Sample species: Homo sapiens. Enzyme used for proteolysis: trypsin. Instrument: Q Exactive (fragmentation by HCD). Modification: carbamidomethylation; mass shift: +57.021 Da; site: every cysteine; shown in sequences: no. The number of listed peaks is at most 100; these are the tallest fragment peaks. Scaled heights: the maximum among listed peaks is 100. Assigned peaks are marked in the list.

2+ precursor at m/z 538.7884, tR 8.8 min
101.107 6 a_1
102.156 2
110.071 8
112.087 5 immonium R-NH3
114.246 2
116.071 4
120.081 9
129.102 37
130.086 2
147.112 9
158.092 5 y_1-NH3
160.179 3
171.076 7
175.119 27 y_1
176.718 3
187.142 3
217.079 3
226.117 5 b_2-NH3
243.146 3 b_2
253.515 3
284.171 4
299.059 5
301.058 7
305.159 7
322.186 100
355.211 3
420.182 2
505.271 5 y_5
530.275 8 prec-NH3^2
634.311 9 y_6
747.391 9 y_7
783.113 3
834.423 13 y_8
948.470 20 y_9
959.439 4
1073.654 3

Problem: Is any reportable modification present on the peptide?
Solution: No reportable modification.

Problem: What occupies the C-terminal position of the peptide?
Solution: Arginine (R).

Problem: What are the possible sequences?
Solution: KNSLESSGVR
Probability: 99%

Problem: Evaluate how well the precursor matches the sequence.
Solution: Compared with the calculated m/z (538.7884), the error amounts to +0.1 ppm.

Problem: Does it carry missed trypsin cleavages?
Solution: 1: after K1.